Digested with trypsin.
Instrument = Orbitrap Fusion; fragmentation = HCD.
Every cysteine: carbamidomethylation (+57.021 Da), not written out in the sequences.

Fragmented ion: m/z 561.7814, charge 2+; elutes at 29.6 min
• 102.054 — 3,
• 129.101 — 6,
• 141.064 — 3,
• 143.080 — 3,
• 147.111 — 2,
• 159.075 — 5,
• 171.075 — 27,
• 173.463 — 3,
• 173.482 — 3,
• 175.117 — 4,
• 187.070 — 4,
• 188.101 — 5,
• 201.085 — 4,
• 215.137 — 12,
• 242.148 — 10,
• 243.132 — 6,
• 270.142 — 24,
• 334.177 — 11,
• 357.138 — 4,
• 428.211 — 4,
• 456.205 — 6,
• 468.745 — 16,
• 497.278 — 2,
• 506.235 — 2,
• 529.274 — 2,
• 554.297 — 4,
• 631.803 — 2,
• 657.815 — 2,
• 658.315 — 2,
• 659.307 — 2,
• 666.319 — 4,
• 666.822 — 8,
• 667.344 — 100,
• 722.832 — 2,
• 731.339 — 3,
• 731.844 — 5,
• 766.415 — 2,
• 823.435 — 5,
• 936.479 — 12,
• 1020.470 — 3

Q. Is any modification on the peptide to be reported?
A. Yes, the peptide is modified: oxidation on P3 and oxidation on P6.

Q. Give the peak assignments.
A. {"667.344": "y7", "171.075": "internal P(+15.99)G", "270.142": "internal P(+15.99)GV", "468.745": "y10²⁺", "936.479": "y10", "334.177": "y7²⁺", "456.205": "b5", "823.435": "y9", "159.075": "a2", "428.211": "a5", "187.070": "b2", "554.297": "y6", "175.117": "y1", "357.138": "b4", "102.054": "Imm-E", "143.080": "internal P(+15.99)G-CO", "766.415": "y8", "497.278": "y5"}

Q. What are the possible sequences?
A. GEP(+15.99)GVP(+15.99)GPAGPR
Reliability: 0.90
Not ruled out: -